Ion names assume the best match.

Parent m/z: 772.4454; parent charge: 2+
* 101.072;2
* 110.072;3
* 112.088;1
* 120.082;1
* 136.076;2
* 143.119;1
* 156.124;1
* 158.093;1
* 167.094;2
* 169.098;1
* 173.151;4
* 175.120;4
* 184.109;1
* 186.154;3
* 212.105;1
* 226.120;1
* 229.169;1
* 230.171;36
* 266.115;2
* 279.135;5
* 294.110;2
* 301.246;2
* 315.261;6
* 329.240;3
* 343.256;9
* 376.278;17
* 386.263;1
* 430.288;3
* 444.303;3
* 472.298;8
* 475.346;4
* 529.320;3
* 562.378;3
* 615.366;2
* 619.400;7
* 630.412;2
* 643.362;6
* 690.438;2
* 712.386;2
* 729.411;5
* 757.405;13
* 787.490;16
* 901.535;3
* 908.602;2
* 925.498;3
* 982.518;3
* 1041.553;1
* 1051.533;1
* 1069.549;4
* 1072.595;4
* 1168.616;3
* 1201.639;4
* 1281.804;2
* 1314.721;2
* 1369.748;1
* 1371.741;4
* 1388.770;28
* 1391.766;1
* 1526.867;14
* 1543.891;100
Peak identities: 226.12 (int. PAG), 230.17 (cleaved tag), 315.26 (a1), 343.26 (b1), 376.28 (y1), 444.30 (a2), 472.30 (b2), 475.35 (y2), 529.32 (b3), 562.38 (y3), 615.37 (a4), 619.40 (y4), 643.36 (b4), 690.44 (y5), 729.41 (a5), 757.41 (b5), 787.49 (y6), 901.54 (y7), 925.50 (b7), 982.52 (b8), 1041.55 (a9), 1051.53 (b9-18), 1069.55 (b9), 1072.60 (y9), 1168.62 (b10), 1201.64 (y10), 1543.89 (parent)
Matches:
1. [TMT6plex]-LEGNNPAGSVK[TMT6plex]	99%
Elemental formula: C61[13C]8H116N16[15N]2O21
Theoretical neutral mass: 1542.8772 Da
Error: -0.6 ppm
Bonds covered: 10 of 10
From protein: Cysteine synthase (cysK1, Q0KDG7)
Taxon: Cupriavidus necator
Residues the ladder does not order: none

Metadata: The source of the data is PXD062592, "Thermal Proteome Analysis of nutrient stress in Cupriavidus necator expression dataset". The sample was obtained from Cupriavidus necator H16. Conditions of this sample: strain: H16; material: cells. The peptides result from digestion with trypsin. Spectra from Q Exactive. Charge deconvolution was applied to those fragments whose charge was readable.